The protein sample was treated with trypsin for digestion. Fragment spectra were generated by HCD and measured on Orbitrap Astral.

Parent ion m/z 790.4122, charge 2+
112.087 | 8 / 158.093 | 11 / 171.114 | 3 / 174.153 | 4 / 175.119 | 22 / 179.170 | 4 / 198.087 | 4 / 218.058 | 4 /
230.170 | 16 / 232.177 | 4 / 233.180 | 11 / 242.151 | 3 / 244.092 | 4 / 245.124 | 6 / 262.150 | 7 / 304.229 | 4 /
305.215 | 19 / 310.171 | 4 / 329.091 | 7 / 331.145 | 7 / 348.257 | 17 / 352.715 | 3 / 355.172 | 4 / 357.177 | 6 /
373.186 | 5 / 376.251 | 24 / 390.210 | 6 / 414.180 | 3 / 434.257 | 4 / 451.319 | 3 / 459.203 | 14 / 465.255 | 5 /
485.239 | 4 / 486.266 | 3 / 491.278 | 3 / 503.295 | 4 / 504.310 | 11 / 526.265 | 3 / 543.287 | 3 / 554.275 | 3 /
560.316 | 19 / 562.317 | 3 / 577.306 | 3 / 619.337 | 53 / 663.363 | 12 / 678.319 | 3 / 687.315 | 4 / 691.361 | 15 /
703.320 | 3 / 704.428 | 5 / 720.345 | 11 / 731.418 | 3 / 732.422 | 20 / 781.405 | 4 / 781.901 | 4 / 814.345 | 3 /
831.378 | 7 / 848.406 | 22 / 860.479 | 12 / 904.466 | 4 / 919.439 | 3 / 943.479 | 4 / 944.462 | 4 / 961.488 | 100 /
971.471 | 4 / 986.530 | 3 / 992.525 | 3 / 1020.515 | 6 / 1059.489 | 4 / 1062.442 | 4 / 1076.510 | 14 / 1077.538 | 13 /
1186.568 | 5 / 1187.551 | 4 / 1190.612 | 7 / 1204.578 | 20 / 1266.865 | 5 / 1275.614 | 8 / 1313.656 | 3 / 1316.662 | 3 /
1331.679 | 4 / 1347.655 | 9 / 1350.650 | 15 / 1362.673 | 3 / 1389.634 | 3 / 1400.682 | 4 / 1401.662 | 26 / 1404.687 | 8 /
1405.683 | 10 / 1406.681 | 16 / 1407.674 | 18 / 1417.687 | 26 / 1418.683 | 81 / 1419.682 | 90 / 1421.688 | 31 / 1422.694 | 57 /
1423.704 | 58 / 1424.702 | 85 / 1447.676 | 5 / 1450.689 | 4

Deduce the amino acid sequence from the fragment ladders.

Precursor (2+) at m/z 790.4122: neutral mass 1578.810 Da.

y series, C-terminal end first, starting from the mass of water plus a proton (19.018):
y1 175.119: +156.101 = R
y2 262.150: +87.031 = S
y3 390.210: +128.060 = Q
y4 503.295: +113.085 = L/I
y5 560.316: +57.021 = G
y6 720.345: +160.029 = C(+57.02)
y7 848.406: +128.061 = Q
y8 961.488: +113.082 = L/I
y9 1076.510: +115.022 = D
y10 1204.578: +128.068 = Q
Delta mass, final y ion to intact peptide (MH+): 375.24 = A with the terminal +304.21

Series: b; read from: N-terminus; start: a proton (1.007):
b1 376.251: +375.244 = A with the terminal +304.21
b2 504.310: +128.059 = Q
b3 619.337: +115.027 = D
b4 732.422: +113.085 = L/I
b5 860.479: +128.057 = Q
b6 1020.515: +160.036 = C(+57.02)
b7 1077.538: +57.023 = G
b8 1190.612: +113.074 = L/I
From the final b ion to the whole peptide (MH+ minus water): 371.19 = an unresolved gap

Match = [+304.2071]-AQDIQC[+57.0215]GLQSR, mass (calc.) = 1578.811 Da. The mass differences alone cannot distinguish L from I.

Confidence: 99%
Fragment ions: [(112.09, "imm R-NH3"), (158.09, "y1-NH3"), (175.12, "y1"), (245.12, "y2-NH3"), (262.15, "y2"), (305.22, "intact tag"), (331.15, "C[+57.0215]GL internal"), (348.26, "a1"), (357.18, "QDI internal"), (373.19, "y3-NH3"), (376.25, "b1"), (390.21, "y3"), (459.20, "IQC[+57.0215]G internal"), (485.24, "QDIQ internal"), (486.27, "y4-NH3"), (503.30, "y4"), (504.31, "b2"), (543.29, "y5-NH3"), (560.32, "y5"), (619.34, "b3"), (703.32, "y6-NH3"), (704.43, "a4"), (720.35, "y6"), (732.42, "b4"), (781.41, "parent-H2O++"), (781.90, "parent-NH3++"), (831.38, "y7-NH3"), (848.41, "y7"), (860.48, "b5"), (943.48, "y8-H2O"), (944.46, "y8-NH3"), (961.49, "y8"), (1020.52, "b6"), (1059.49, "y9-NH3"), (1076.51, "y9"), (1077.54, "b7"), (1186.57, "y10-H2O"), (1187.55, "y10-NH3"), (1190.61, "b8"), (1204.58, "y10")]